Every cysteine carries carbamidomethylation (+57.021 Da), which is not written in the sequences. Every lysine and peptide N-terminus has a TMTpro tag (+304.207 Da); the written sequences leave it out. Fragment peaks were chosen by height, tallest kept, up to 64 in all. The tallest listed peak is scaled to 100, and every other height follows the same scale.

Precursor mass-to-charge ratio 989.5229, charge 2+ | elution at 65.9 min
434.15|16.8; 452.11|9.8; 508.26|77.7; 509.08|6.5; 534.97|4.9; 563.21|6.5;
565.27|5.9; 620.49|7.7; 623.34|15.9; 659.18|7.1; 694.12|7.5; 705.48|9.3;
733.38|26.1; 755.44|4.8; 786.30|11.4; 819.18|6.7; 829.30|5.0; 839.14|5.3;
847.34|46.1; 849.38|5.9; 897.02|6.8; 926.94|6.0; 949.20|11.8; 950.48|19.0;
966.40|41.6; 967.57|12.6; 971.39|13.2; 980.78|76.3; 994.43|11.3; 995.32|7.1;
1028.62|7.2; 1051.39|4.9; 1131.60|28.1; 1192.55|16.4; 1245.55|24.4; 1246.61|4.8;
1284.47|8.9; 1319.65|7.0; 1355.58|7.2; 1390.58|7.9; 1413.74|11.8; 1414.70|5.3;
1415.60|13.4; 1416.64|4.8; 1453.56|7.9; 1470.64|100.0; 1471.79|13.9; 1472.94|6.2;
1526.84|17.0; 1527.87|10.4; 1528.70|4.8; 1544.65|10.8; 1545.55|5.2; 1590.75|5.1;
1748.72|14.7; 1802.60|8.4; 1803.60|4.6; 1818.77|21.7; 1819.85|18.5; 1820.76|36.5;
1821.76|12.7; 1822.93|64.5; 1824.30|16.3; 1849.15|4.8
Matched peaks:
- 434.15: b1
- 508.26: y2
- 509.08: y2 isotope
- 563.21: b2
- 623.34: y3
- 705.48: a4
- 733.38: b4
- 786.30: y4
- 829.30: b5-H2O
- 847.34: b5
- 980.78: precursor-H2O²⁺
- 994.43: b6
- 995.32: b6 isotope
- 1131.60: y7
- 1192.55: b8
- 1245.55: y8
- 1246.61: y8 isotope
- 1355.58: b9
- 1415.60: y10
- 1416.64: y10 isotope
- 1453.56: b10-NH3
- 1470.64: b10
- 1471.79: b10 isotope
- 1544.65: y11
- 1545.55: y11 isotope
Suggested sequence: EEGLNFPTYDGK
Conf.: 0.99
Close rivals: none
Modifications: only the fixed ones
Formula: C77[13C]14H138N16[15N]4O28
Matched intensity: 54%
Source protein: Calsequestrin-2 (CASQ2, O14958)
Position in protein: 20-31
Protein's organism: Homo sapiens
Cleavage: one end was not made by the enzyme

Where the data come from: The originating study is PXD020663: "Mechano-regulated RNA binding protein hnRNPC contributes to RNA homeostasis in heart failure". Species sampled: Homo sapiens. The digestion used trypsin. Fragment spectra were generated by CID and measured on Orbitrap Fusion Lumos. Fragment tolerance: 0.5 m/z.